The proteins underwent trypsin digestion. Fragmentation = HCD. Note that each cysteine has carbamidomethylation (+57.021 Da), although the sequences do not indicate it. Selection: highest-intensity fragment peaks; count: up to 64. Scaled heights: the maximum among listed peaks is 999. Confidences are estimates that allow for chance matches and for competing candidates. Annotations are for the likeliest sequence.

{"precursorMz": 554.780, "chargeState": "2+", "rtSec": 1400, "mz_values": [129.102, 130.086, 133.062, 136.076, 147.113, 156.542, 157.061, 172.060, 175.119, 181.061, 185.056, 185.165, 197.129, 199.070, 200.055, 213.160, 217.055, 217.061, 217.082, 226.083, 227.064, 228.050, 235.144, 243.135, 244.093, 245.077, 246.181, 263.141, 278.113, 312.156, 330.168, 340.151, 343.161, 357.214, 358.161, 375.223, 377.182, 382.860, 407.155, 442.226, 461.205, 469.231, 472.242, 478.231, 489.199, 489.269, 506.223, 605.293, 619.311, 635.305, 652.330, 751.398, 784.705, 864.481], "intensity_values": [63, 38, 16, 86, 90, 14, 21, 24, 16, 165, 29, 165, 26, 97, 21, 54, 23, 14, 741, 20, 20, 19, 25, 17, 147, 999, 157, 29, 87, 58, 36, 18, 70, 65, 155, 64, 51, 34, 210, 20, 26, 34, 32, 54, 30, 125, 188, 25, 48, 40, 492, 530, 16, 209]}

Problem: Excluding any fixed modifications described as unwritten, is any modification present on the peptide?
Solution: No.

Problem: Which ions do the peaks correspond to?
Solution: 147.113 (y1 +K), 246.181 (y2 +V), 375.223 (y3 +E), 489.269 (y4 +N), 652.330 (y5 +Y), 751.398 (y6 +V), 864.481 (y7 +I), 245.077 (b2 +DE), 358.161 (b3 +I), 129.102 (y1-H2O), 130.086 (y1-NH3), 357.214 (y3-H2O), 472.242 (y4-NH3), 635.305 (y5-NH3), 227.064 (b2-H2O), 340.151 (b3-H2O), 217.082 (a2), 330.168 (a3), 185.165 (internal IV-CO), 213.160 (internal IV), 226.083 (internal NE-H2O), 235.144 (internal VY-CO), 243.135 (internal EI), 244.093 (internal NE), 263.141 (internal VY), 278.113 (internal YN), 343.161 (internal NEV), 377.182 (internal VYN), 407.155 (internal YNE), 506.223 (internal VYNE), 136.076 (immonium Y)

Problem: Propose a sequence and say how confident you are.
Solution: DEIVYNEVK 0.99

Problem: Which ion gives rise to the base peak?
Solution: The ion b2 accounts for m/z 245.077: the first 2 residues (DE), charge 1+.

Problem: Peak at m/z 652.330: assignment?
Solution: Ion y5 is the peak at m/z 652.330: the last 5 residues (YNEVK), charge 1+.

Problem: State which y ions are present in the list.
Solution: y1, y2, y3, y4, y5, y6 and y7.

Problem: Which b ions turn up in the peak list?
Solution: b2 and b3.